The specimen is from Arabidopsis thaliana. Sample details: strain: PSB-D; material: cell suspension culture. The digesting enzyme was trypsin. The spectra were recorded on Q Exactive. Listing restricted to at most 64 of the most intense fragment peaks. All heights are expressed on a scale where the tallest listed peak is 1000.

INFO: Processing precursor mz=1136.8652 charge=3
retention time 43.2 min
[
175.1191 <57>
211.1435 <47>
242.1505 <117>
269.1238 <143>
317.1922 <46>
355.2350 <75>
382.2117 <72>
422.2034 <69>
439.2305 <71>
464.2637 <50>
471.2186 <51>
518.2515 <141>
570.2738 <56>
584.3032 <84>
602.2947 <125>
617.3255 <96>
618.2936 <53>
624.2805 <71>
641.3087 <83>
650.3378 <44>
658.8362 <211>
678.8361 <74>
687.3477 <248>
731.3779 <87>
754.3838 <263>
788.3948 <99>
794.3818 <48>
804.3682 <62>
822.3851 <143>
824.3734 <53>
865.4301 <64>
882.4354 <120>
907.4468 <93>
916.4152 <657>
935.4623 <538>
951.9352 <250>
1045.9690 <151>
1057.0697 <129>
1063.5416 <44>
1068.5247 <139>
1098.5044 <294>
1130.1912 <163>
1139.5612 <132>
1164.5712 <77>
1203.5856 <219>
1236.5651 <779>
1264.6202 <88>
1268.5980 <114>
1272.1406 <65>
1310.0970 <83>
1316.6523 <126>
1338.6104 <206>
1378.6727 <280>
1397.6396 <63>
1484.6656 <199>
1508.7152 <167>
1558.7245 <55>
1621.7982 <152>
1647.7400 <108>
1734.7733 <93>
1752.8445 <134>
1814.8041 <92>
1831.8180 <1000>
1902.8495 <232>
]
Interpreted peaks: 518.2515 is y4, 617.3255 is y5, 754.3838 is y6, 882.4354 is y7, 1068.5247 is y8, 211.1435 is b2, 584.3032 is b7, 731.3779 is b8, 788.3948 is b9, 935.4623 is b10, 1203.5856 is b13, 1316.6523 is b14, 865.4301 is y7-NH3, 1236.5651 is y10-H2O, 269.1238 is internal-PGN, 382.2117 is internal-PGNI, 439.2305 is internal-PGNIG, 471.2186 is internal-VNEQ
Top hit: IPAGSSAFGFPGNIGM[Oxidation]APSYSEEGWQHVNEQK, 85%; or something else, 15%
Modifications: oxidation on M16 | Monoisotopic mass: 3407.5517 Da | Precursor error: +6.5 ppm | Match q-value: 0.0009 | Organism: Arabidopsis thaliana | Precursor neutral mass: 3407.574 Da